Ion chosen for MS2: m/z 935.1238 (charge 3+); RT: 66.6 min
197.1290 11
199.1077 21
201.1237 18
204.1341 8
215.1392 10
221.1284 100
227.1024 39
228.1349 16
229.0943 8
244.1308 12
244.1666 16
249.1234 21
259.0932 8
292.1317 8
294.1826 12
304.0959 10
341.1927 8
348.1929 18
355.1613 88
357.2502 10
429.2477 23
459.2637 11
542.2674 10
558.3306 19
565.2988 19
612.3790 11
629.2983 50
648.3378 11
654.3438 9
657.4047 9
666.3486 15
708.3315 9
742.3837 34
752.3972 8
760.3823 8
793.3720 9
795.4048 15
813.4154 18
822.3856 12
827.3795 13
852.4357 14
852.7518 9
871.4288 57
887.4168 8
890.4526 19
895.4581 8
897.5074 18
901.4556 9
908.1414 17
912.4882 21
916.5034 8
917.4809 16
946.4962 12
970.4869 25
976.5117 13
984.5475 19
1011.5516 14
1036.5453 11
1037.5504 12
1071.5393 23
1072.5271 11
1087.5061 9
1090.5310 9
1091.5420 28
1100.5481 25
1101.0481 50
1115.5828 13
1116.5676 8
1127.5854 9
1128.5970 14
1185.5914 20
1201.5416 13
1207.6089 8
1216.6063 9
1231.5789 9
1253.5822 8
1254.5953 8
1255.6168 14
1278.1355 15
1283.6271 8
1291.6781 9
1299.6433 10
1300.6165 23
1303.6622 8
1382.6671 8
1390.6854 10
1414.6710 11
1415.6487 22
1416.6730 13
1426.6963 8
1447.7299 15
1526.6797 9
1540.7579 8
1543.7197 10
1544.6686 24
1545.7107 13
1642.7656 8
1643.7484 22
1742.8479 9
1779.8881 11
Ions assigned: y2 +GK at 204.1341, y3 +H at 341.1927, y5 +SN at 542.2674, y6 +S at 629.2983, y7 +I at 742.3837, y8 +E at 871.4288, y9 +V at 970.4869, y10 +T at 1071.5393, y11 +N at 1185.5914, y12 +N[+0.9840] at 1300.6165, y13 +D at 1415.6487, y13 2+ at 708.3315, y14 +E at 1544.6686, y15 +V at 1643.7484, y15 2+ at 822.3856, y16 +V at 1742.8479, y20 2+ at 1101.0481, y23 2+ +PEQ at 1278.1355, b2 +TF at 249.1234, b7 at 813.4154, y14-H2O at 1526.6797, b7-H2O at 795.4048, a2 at 221.1284, int. TFV at 348.1929, int. PEQ at 355.1613, int. PLTF at 459.2637, int. PLTFV at 558.3306, int. PEQPL at 565.2988, int. PEQPLT at 666.3486
Putative peptide: TFPEQPLTFVVEDN[+0.9840]NTVEISSNHGK [90%]; alternatively TFPEQPLTFVVEDNN[+0.9840]TVEISSNHGK [5%]
These differ only in where the modification sits.
Calculated monoisotopic mass: 2802.3348 Da; Error: +5.3 ppm; Explained intensity: 46%; Bonds covered: 17 of 24; Stretches of unproven order: T1-F2, P3-Q5, P6-L7, T8-F9, S21-N22, G24-K25

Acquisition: This sample is of Maribacter sp. MAR_2009_72 origin. Recorded for this sample: strain: MAR_2009_72 (DSM 29384); material: cells; medium: HaHa_100V with 0.3 g/L casamino acids; treatment: galactose; dose: 2 g/L; time: harvest at OD600 0.25. Proteins were proteolysed with trypsin. Instrument: Q Exactive HF; fragmentation: HCD.